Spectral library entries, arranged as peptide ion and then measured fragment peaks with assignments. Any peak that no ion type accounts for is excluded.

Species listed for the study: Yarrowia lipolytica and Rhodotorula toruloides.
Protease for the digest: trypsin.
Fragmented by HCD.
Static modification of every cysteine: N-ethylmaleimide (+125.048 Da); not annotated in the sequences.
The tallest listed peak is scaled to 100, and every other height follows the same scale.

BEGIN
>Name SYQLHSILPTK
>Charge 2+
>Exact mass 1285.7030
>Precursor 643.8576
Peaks
110.071; 13.0 H immonium
129.101; 60.2 y1-H2O+
130.085; 35.9 y1-NH3+
136.075; 77.5 Y immonium
147.112; 100.0 y1+
223.107; 28.3 a2+
251.101; 18.3 b2+
345.214; 80.7 y3+
379.160; 22.8 b3+
458.299; 28.1 y4+
475.224; 24.9 b4-NH3+
600.339; 18.1 y10++
629.302; 26.2 b5+
634.841; 25.6 p-H2O++
658.415; 27.4 y6+
795.469; 50.5 y7+
811.408; 25.2 b7-H2O+
829.430; 29.6 b7+
908.562; 28.0 y8+
942.500; 52.3 b8+
1036.622; 23.1 y9+
END
Certainty: 99%

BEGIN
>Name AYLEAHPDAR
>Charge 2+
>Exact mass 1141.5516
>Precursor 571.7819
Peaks
110.070; 37.4 H immonium
136.075; 42.3 Y immonium
175.117; 16.0 y1+
207.112; 41.9 a2+
235.107; 45.5 b2+
246.155; 100.0 y2+
298.152; 13.5 y5++
338.143; 12.5 int EAH
454.732; 62.4 y8++
458.235; 49.2 y4+
536.262; 21.7 y9++
595.294; 48.4 y5+
657.337; 18.0 a6+
666.332; 38.6 y6+
685.334; 21.3 b6+
795.372; 62.8 y7+
897.404; 39.3 b8+
908.456; 48.7 y8+
END
Certainty: 99%